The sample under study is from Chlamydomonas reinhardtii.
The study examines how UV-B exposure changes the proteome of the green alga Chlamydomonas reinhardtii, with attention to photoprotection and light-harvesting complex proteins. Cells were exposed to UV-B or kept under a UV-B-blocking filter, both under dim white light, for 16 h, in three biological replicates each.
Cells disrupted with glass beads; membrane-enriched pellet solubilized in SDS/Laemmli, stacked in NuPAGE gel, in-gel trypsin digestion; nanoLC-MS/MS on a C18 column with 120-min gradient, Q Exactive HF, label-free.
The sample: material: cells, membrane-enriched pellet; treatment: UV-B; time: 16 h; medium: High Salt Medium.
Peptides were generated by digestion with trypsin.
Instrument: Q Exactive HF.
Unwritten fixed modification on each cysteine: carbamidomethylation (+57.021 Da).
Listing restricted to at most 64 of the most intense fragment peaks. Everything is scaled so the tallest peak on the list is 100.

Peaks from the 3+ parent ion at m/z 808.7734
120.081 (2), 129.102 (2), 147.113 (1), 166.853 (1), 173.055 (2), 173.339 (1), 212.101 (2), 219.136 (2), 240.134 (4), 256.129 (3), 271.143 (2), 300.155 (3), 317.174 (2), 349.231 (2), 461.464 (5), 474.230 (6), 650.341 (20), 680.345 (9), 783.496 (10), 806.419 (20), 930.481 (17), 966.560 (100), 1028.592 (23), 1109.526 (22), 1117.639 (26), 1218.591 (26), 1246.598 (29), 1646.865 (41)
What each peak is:
129.102: y1-H2O
147.113: y1
173.055: int(DG)
212.101: int(GPG)
300.155: b3
680.345: b12^2
966.560: y10
1246.598: b11
Candidate: IADWSHITNAHLVPGPGIIDGLK - high, 90%
Theoretical neutral mass: 2423.2961 Da
Mass error: +0.9 ppm
Intensity explained: 39%
Bond coverage: 5 of 22
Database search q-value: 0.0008
Organism: Chlamydomonas reinhardtii
Precursor neutral mass: 2423.298 Da
Order taken from the database: I1-D3, W4-H11, P14-L22